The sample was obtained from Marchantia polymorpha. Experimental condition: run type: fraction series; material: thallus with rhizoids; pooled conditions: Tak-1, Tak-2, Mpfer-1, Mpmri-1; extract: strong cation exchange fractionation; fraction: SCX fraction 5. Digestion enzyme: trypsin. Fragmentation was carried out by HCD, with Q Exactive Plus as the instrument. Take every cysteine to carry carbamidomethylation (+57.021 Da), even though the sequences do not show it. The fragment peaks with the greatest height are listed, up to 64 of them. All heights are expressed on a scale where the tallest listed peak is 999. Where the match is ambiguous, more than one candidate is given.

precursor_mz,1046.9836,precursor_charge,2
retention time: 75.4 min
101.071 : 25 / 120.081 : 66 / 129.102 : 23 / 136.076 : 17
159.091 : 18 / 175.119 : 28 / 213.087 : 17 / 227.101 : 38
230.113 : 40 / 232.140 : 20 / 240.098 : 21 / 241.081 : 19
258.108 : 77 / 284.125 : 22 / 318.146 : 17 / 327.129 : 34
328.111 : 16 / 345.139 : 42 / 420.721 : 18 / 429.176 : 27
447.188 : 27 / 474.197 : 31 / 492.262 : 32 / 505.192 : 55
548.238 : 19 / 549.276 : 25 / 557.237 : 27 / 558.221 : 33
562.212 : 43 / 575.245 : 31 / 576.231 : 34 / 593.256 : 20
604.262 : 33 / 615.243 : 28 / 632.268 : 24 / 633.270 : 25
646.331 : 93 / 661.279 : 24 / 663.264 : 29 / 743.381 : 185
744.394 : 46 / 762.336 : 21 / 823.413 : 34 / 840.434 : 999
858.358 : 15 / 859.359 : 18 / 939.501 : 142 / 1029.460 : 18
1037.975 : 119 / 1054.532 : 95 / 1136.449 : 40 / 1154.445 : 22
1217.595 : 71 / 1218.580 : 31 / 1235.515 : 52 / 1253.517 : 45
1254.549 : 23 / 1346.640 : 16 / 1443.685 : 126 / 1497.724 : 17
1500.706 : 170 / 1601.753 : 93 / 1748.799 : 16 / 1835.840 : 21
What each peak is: {"y(1)": 175.119, "y(2)": 232.140, "y(5)": 549.276, "y(6)": 646.331, "y(7)": 743.381, "y(8)": 840.434, "y(9)": 939.501, "y(10)": 1054.532, "y(11)": 1217.595, "y(12)": 1346.640, "y(13)": 1443.685, "y(14)": 1500.706, "y(15)": 1601.753, "y(17)": 1835.840, "b(2)": 258.108, "b(3)": 345.139, "b(5)": 593.256, "b(11)": 1253.517, "y(8)-NH3": 823.413, "b(2)-H2O": 240.098, "b(2)-NH3": 241.081, "b(3)-H2O": 327.129, "b(3)-NH3": 328.111, "b(4)-H2O": 474.197, "b(5)-H2O": 575.245, "b(5)-NH3": 576.231, "b(6)-H2O": 632.268, "b(8)-H2O": 858.358, "b(10)-H2O": 1136.449, "b(11)-H2O": 1235.515, "a(1)": 101.071, "a(2)": 230.113, "parent-H2O++": 1037.975, "int PE": 227.101, "int GPE": 284.125, "int GPY": 318.146, "int GPEY": 447.188, "int PEYD": 505.192, "int PEYDV": 604.262, "imm. F": 120.081, "imm. Y": 136.076}
Best hit: QESFTGPEYDVPPPGPYGR
Confidence: 99%
Molecular formula: C95H133N23O31
Precursor mass error: -0.5 ppm
Intensity explained: 84%
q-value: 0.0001
Protein: Uncharacterized protein (AXG93_203s1140, A0A176VIS7)
Residues: 258-276
Order not fixed by the main ion series: Q1-E2, G15-Y17